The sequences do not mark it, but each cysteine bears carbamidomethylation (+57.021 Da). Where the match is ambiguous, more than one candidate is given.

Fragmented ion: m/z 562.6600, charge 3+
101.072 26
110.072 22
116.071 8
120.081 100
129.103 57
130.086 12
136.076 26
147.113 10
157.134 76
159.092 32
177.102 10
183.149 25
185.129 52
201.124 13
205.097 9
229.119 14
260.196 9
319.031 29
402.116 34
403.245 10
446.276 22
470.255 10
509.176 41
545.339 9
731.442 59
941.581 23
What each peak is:
  101.072 Q immonium
  120.081 F immonium
  129.103 y1-H2O
  130.086 y1-NH3
  147.113 y1
  157.134 a2
  159.092 W immonium
  177.102 internal GF-CO
  185.129 b2
  201.124 internal IS
  205.097 internal GF
  229.119 internal VE
  260.196 y2
  446.276 y3
  470.255 b5
  545.339 y4
  731.442 y6
  941.581 y8
Peptide matches:
- AIVEGFQPISVVWLK | almost certain, 99%
Modifications: none
Chemical formula: C82H128N18O20
Theoretical neutral mass: 1684.9552 Da
Intensity explained: 74%
Bonds covered: 8 of 14
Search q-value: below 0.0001
Taxon: Homo sapiens

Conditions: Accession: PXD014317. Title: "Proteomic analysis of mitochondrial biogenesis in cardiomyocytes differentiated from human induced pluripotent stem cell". The study's record names Homo sapiens and Mus musculus. Sample details: material: iPSC-derived cardiomyocytes; time: day 39 of differentiation; extract: mitochondria-enriched protein extract. Digestion: trypsin. These spectra were measured on Q Exactive.